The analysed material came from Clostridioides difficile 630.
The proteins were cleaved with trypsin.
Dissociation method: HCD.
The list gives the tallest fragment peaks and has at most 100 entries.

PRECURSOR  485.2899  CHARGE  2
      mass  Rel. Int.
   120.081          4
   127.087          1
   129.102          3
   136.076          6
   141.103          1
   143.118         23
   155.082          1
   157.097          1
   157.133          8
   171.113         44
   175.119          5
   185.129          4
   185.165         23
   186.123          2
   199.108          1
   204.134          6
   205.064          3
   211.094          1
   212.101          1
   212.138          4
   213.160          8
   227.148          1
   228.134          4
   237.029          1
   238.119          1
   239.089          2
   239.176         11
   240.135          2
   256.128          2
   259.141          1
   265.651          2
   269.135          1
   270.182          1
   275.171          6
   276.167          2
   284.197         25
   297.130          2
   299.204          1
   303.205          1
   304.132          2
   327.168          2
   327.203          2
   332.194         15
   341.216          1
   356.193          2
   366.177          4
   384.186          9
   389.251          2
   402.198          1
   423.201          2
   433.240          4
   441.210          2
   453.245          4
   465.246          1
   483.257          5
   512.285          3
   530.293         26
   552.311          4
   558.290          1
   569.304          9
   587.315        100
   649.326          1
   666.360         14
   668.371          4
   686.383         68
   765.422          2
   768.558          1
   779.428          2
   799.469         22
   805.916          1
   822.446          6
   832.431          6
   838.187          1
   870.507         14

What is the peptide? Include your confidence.
VAIVGPTGAGK (near certain)

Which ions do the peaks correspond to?
GP-28 internal at 127.087; y1-18 at 129.102; a2 at 143.118; GP internal at 155.082; VG internal at 157.097; AI-28 internal at 157.133; b2 at 171.113; AI internal at 185.129; IV-28 internal at 185.165; y2-18 at 186.123; PT internal at 199.108; y2 at 204.134; IV internal at 213.160; GPT-18 internal at 238.119; GPT internal at 256.128; y6^2+ at 265.651; IVG internal at 270.182; y3 at 275.171; b3 at 284.197; PTGA internal at 327.168; y4 at 332.194; AIVG internal at 341.216; PTGAG internal at 384.186; y5 at 433.240; y6-18 at 512.285; y6 at 530.293; y7-18 at 569.304; y7 at 587.315; y8-18 at 668.371; y8 at 686.383; y9 at 799.469; y10 at 870.507
Further peaks fit a co-eluting peptide: M[+15.9949]GVNYITR (2+, m/z 485.24): y1 at 175.119; b2 at 205.064; y2 at 276.167; b3 at 304.132; y3 at 389.251; y4 at 552.311; y5 at 666.360; y6 at 765.422; y7 at 822.446